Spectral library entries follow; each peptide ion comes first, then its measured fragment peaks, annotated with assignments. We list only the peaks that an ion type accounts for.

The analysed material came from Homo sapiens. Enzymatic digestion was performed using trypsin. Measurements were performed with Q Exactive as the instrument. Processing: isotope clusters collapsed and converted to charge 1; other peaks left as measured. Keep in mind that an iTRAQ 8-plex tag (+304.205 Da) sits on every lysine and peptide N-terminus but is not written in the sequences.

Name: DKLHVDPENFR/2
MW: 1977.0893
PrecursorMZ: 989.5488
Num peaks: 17
175.120 4 y1
305.212 2 tag ion
420.240 5 b1
436.232 4 y3
645.301 2 y5-17
662.328 66 y5
777.351 2 y6
852.542 2 b2
965.629 3 b3
980.556 1 p-18^2+
981.046 4 p-17^2+
1013.481 3 y8
1126.571 2 y9
1201.750 2 b5
1316.780 30 b6
1558.868 8 y10
1978.102 100 p
Assignment confidence: 99%